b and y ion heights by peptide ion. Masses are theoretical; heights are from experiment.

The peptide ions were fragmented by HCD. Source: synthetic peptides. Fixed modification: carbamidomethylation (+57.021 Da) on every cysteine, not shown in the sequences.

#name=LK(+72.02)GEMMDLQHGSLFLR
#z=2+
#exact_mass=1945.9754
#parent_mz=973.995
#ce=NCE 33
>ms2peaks
{1633.782, 1.000} <y14>
{829.468, 0.739} <y7>
{1070.611, 0.604} <y9>
{692.409, 0.578} <y6>
{1316.678, 0.561} <y11>
{1185.637, 0.551} <y10>
{1447.719, 0.436} <y12>
{957.526, 0.427} <y8>
{314.207, 0.354} <b2>
{371.229, 0.270} <b3>
{175.119, 0.261} <y1>
{917.453, 0.250} <y15^2>
{817.395, 0.247} <y14^2>
{500.271, 0.169} <b4>
{435.271, 0.141} <y3>
{724.363, 0.124} <y12^2>
{1576.761, 0.112} <y13>
{635.388, 0.106} <y5>
{288.203, 0.095} <y2>
{548.355, 0.067} <y4>
{1255.581, 0.060} <b10>
{631.312, 0.058} <b5>
{877.379, 0.054} <b7>
{788.884, 0.054} <y13^2>
{593.322, 0.052} <y10^2>
{1659.787, 0.051} <b14>
{658.843, 0.047} <y11^2>
{535.809, 0.037} <y9^2>
{1399.634, 0.037} <b12>
{1512.719, 0.028} <b13>
{1312.602, 0.023} <b11>
{762.352, 0.023} <b6>
{1833.899, 0.018} <y15>
$$$$

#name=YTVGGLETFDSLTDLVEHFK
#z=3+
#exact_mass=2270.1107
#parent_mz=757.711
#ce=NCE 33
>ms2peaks
{988.510, 1.000} <y8>
{1303.653, 0.702} <y11>
{265.118, 0.568} <b2>
{431.240, 0.555} <y3>
{560.283, 0.536} <y4>
{1188.626, 0.529} <y10>
{887.462, 0.495} <y7>
{772.435, 0.419} <y6>
{1450.721, 0.417} <y12>
{659.351, 0.385} <y5>
{1551.769, 0.354} <y13>
{1101.594, 0.314} <y9>
{294.181, 0.266} <y2>
{954.473, 0.176} <y17^2>
{1004.007, 0.116} <y18^2>
{1680.812, 0.108} <y14>
{776.388, 0.099} <y13^2>
{725.864, 0.096} <y12^2>
{147.113, 0.087} <y1>
{840.909, 0.076} <y14^2>
{821.404, 0.054} <b8>
{652.330, 0.043} <y11^2>
{1083.499, 0.039} <b10>
{594.817, 0.038} <y10^2>
{925.962, 0.038} <y16^2>
{897.451, 0.038} <y15^2>
{494.759, 0.037} <y8^2>
{421.208, 0.028} <b4>
{591.314, 0.026} <b6>
{330.179, 0.025} <y5^2>
{551.301, 0.023} <y9^2>
{720.356, 0.020} <b7>
{478.230, 0.019} <b5>
{386.721, 0.018} <y6^2>
{1054.531, 0.015} <y19^2>
{444.235, 0.012} <y7^2>
{364.187, 0.008} <b3>
{968.472, 0.007} <b9>
$$$$

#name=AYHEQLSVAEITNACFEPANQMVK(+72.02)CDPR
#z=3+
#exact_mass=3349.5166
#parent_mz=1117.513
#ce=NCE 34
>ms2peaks
{272.172, 1.000} <y2>
{1128.532, 0.165} <b10>
{742.352, 0.138} <b6>
{999.489, 0.105} <b9>
{175.119, 0.103} <y1>
{629.268, 0.087} <b5>
{829.384, 0.077} <b7>
{928.452, 0.072} <b8>
{1241.616, 0.066} <b11>
{372.167, 0.049} <b3>
{501.209, 0.048} <b4>
{1527.744, 0.037} <b14>
{764.376, 0.027} <b14^2>
{1342.664, 0.015} <b12>
{671.836, 0.015} <b12^2>
{1456.707, 0.014} <b13>
{564.770, 0.011} <b10^2>
{387.199, 0.011} <y3>
$$$$

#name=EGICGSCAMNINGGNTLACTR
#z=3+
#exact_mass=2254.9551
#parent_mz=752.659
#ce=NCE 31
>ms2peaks
{507.234, 1.000} <y4>
{175.119, 0.686} <y1>
{620.318, 0.649} <y5>
{949.452, 0.458} <y9>
{721.366, 0.424} <y6>
{436.197, 0.346} <y3>
{892.431, 0.283} <y8>
{835.307, 0.278} <b8>
{966.348, 0.212} <b9>
{300.155, 0.189} <b3>
{187.071, 0.171} <b2>
{460.186, 0.158} <b4>
{835.409, 0.148} <y7>
{1080.391, 0.136} <b10>
{604.240, 0.123} <b6>
{276.167, 0.120} <y2>
{764.270, 0.070} <b7>
{517.208, 0.058} <b5>
{446.719, 0.046} <y8^2>
{1193.475, 0.004} <b11>
$$$$

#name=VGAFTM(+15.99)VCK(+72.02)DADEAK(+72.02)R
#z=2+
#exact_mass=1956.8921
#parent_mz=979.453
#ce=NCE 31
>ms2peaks
{175.119, 1.000} <y1>
{876.406, 0.780} <y7>
{375.235, 0.674} <y2>
{228.134, 0.532} <b3>
{690.342, 0.361} <y5>
{761.379, 0.274} <y6>
{575.315, 0.264} <y4>
{634.786, 0.245} <b11^2>
{446.272, 0.229} <y3>
{476.250, 0.182} <b5>
{1076.522, 0.146} <y8>
{668.314, 0.140} <y10^2>
{929.919, 0.117} <y15^2>
{623.286, 0.091} <b6>
{1583.672, 0.063} <b14>
{1335.621, 0.020} <y10>
{1268.565, 0.019} <b11>
$$$$

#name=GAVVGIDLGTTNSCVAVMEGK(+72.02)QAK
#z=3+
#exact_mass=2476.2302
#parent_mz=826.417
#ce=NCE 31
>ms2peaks
{228.134, 1.000} <b3>
{863.429, 0.960} <y7>
{603.346, 0.717} <y5>
{1033.535, 0.602} <y9>
{732.389, 0.583} <y6>
{962.498, 0.565} <y8>
{497.308, 0.356} <b6>
{384.224, 0.314} <b5>
{327.203, 0.313} <b4>
{346.208, 0.247} <y3>
{147.113, 0.238} <y1>
{1132.603, 0.191} <y10>
{218.150, 0.148} <y2>
{546.325, 0.126} <y4>
{612.335, 0.120} <b7>
{432.218, 0.114} <y7^2>
{129.066, 0.056} <b2>
{782.441, 0.051} <b9>
{1098.579, 0.036} <b12>
{883.488, 0.034} <b10>
{1185.611, 0.032} <b13>
{876.916, 0.026} <y16^2>
{481.752, 0.013} <y8^2>
{366.698, 0.011} <y6^2>
{1166.070, 0.010} <b23^2>
{1345.642, 0.009} <b14>
{984.536, 0.009} <b11>
{1752.825, 0.007} <y16>
{1444.710, 0.007} <b15>
{1292.634, 0.006} <y11>
{566.805, 0.004} <y10^2>
{690.336, 0.003} <y12^2>
$$$$

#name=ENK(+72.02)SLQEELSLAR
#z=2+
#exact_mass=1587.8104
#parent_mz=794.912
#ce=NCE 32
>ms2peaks
{1145.616, 1.000} <y10>
{945.500, 0.717} <y8>
{817.441, 0.691} <y7>
{1058.584, 0.607} <y9>
{446.272, 0.531} <y4>
{444.209, 0.500} <b3>
{175.119, 0.489} <y1>
{688.399, 0.404} <y6>
{246.156, 0.259} <y2>
{559.356, 0.202} <y5>
{673.370, 0.171} <y11^2>
{359.240, 0.145} <y3>
{244.093, 0.128} <b2>
{531.241, 0.127} <b4>
{1345.732, 0.103} <y11>
{772.384, 0.058} <b6>
{615.796, 0.048} <b10^2>
{730.391, 0.027} <y12^2>
{1230.585, 0.022} <b10>
{529.796, 0.018} <y9^2>
{1143.553, 0.017} <b9>
{1459.775, 0.013} <y12>
{473.254, 0.009} <y8^2>
{901.426, 0.008} <b7>
$$$$

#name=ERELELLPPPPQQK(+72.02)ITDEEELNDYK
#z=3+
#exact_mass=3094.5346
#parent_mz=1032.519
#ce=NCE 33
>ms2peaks
{883.488, 1.000} <b7>
{770.404, 0.378} <b6>
{657.320, 0.198} <b5>
{310.176, 0.178} <y2>
{1009.981, 0.142} <y16^2>
{1255.532, 0.119} <y10>
{1368.617, 0.119} <y11>
{539.246, 0.097} <y4>
{980.541, 0.083} <b8>
{425.203, 0.073} <y3>
{1399.758, 0.066} <b12>
{147.113, 0.061} <y1>
{1058.508, 0.056} <y17^2>
{1107.034, 0.055} <y18^2>
{1077.594, 0.051} <b9>
{1039.458, 0.047} <y8>
{652.330, 0.044} <y5>
{1568.733, 0.041} <y12>
{910.415, 0.035} <y7>
$$$$